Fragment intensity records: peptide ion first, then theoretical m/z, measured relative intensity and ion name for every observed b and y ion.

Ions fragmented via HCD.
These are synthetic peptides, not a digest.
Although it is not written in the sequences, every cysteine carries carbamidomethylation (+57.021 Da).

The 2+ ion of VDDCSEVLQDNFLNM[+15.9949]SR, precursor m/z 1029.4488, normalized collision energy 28
175.12, 0.07 y1 / 215.10, 0.02 b2
262.15, 0.15 y2 / 330.13, 0.09 b3
409.19, 0.16 y3 / 490.16, 0.11 b4
523.23, 0.51 y4 / 577.19, 0.06 b5
636.31, 0.30 y5 / 706.23, 0.56 b6
783.38, 0.19 y6 / 805.30, 0.40 b7
864.89, 0.02 y14++ / 897.42, 0.31 y7
918.39, 0.21 b8 / 922.40, 0.03 y15++
1012.45, 0.65 y8 / 1046.45, 0.08 b9
1140.51, 0.84 y9 / 1161.47, 0.05 b10
1253.59, 1.00 y10 / 1275.52, 0.02 b11
1352.66, 0.33 y11 / 1422.58, 0.06 b12
1481.71, 0.09 y12 / 1535.67, 0.02 b13
1568.74, 0.08 y13

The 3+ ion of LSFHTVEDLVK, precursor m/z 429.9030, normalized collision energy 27
147.11, 0.22 y1 / 201.12, 0.09 b2
243.13, 0.01 b4++ / 246.18, 0.08 y2
293.65, 0.01 b5++ / 359.27, 0.11 y3
465.22, 0.02 b8++ / 470.76, 0.69 y8++
474.29, 0.07 y4 / 485.25, 0.02 b4
544.29, 0.20 y9++ / 586.30, 0.02 b5
587.81, 1.00 y10++ / 603.33, 0.14 y5
702.40, 0.14 y6 / 803.45, 0.41 y7
929.44, 0.12 b8 / 940.51, 0.10 y8
1042.52, 0.01 b9

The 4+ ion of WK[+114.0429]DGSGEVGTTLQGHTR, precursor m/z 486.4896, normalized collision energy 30
175.12, 0.07 y1 / 235.63, 0.02 y4++
276.17, 0.13 y2 / 299.66, 0.06 y5++
305.17, 0.01 y8+++ / 356.20, 0.18 y6++
357.20, 0.03 y10+++ / 406.72, 0.32 y7++
413.23, 0.12 y3 / 429.22, 0.05 b2
437.69, 0.05 b7++ / 457.25, 0.25 y8++
470.25, 0.74 y4 / 485.76, 1.00 y9++
535.29, 0.24 y10++ / 544.25, 0.05 b3
598.31, 0.90 y5 / 599.81, 0.02 y11++
601.27, 0.03 b4 / 628.32, 0.03 y12++
688.30, 0.14 b5 / 711.39, 0.41 y6
745.33, 0.22 b6 / 812.44, 0.25 y7
874.37, 0.61 b7 / 913.48, 0.02 y8
970.51, 0.10 y9

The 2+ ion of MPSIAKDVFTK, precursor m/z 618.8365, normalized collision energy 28
147.11, 0.09 y1 / 229.10, 0.09 b2
248.16, 0.12 y2 / 316.13, 0.09 b3
369.21, 0.03 y6++ / 395.23, 0.05 y3
404.73, 0.01 y7++ / 429.22, 0.04 b4
461.27, 0.02 y8++ / 494.30, 0.11 y4
500.25, 0.04 b5 / 504.79, 0.22 y9++
545.78, 0.02 b10++ / 553.32, 1.00 y10++
609.32, 0.07 y5 / 628.35, 0.02 b6
737.42, 0.09 y6 / 743.38, 0.06 b7
808.46, 0.23 y7 / 842.44, 0.03 b8
921.54, 0.06 y8 / 989.51, 0.05 b9
1008.57, 0.20 y9 / 1090.56, 0.04 b10
1105.63, 0.14 y10

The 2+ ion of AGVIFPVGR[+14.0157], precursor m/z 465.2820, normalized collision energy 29
129.07, 0.02 b2 / 189.13, 0.04 y1
221.64, 0.15 y4++ / 228.13, 0.51 b3
246.16, 0.02 y2 / 295.18, 0.08 y5++
341.22, 0.10 b4 / 345.22, 0.03 y3
442.28, 0.97 y4 / 488.29, 0.02 b5
589.35, 1.00 y5 / 702.43, 0.52 y6
801.50, 0.01 y7 / 858.52, 0.01 y8

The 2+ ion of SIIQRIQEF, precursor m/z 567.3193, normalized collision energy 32
166.09, 0.26 y1 / 201.12, 0.37 b2
295.13, 0.03 y2 / 314.21, 0.04 b3
423.19, 0.02 y3 / 467.26, 0.04 y7++
598.37, 0.16 b5 / 692.37, 0.22 y5
711.45, 0.09 b6 / 820.43, 0.58 y6
839.51, 0.23 b7 / 933.52, 1.00 y7
968.55, 0.09 b8

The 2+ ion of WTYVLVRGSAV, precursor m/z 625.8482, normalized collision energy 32
118.09, 0.06 y1 / 189.12, 0.05 y2
288.13, 0.25 b2 / 451.20, 0.07 b3
489.28, 0.16 y5 / 550.27, 0.03 b4
588.35, 0.30 y6 / 701.43, 0.67 y7
800.50, 0.53 y8 / 918.52, 0.02 b7
963.56, 1.00 y9 / 1062.57, 0.02 b9
1064.61, 0.34 y10 / 1133.61, 0.01 b10

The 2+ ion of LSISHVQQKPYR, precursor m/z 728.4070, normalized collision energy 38
175.12, 0.26 y1 / 201.12, 0.26 b2
338.18, 0.12 y2 / 401.24, 0.03 b4
435.24, 0.54 y3 / 459.76, 0.05 y7++
511.29, 0.02 b9++ / 528.29, 0.32 y8++
538.30, 0.17 b5 / 563.33, 0.24 y4
571.81, 0.30 y9++ / 628.35, 0.09 y10++
637.37, 0.13 b6 / 671.86, 0.15 y11++
691.39, 0.30 y5 / 765.43, 0.05 b7
819.45, 1.00 y6 / 893.48, 0.02 b8
918.52, 0.94 y7 / 1021.58, 0.02 b9
1055.57, 0.36 y8 / 1142.61, 0.49 y9
1255.69, 0.07 y10 / 1342.72, 0.05 y11

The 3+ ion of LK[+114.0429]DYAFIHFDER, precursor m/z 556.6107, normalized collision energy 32
175.12, 0.13 y1 / 304.16, 1.00 y2
352.16, 0.44 y5++ / 356.23, 0.06 b2
408.70, 0.07 y6++ / 419.19, 0.11 y3
471.26, 0.09 b3 / 482.24, 0.17 y7++
517.76, 0.14 y8++ / 551.79, 0.03 b8++
566.26, 0.55 y4 / 599.29, 0.14 y9++
656.80, 0.58 y10++ / 682.84, 0.02 b10++
703.32, 0.95 y5 / 705.36, 0.15 b5
747.36, 0.05 b11++ / 777.87, 0.20 y11++
816.40, 0.40 y6 / 852.43, 0.21 b6
963.47, 0.26 y7 / 965.51, 0.11 b7
1034.51, 0.20 y8 / 1197.57, 0.07 y9
1312.60, 0.05 y10

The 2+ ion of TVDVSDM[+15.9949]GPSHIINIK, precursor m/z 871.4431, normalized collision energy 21
147.11, 0.26 y1 / 201.12, 0.18 b2
260.20, 0.25 y2 / 316.15, 0.52 b3
374.24, 0.63 y3 / 415.22, 0.32 b4
487.32, 0.47 y4 / 502.25, 0.07 b5
563.31, 0.19 y10++ / 600.41, 0.22 y5
617.28, 0.38 b6 / 620.82, 0.13 y11++
664.34, 0.44 y12++ / 713.87, 0.76 y13++
737.47, 0.07 y6 / 741.85, 0.15 b14++
764.31, 0.09 b7 / 771.39, 1.00 y14++
798.39, 0.33 b15++ / 820.92, 0.07 y15++
821.33, 0.06 b8 / 921.55, 0.22 y8
978.57, 0.35 y9 / 1125.61, 0.45 y10
1142.48, 0.11 b11 / 1240.64, 0.15 y11
1255.56, 0.22 b12 / 1327.67, 0.45 y12
1368.65, 0.36 b13 / 1482.69, 0.15 b14
1541.76, 0.10 y14 / 1595.77, 0.17 b15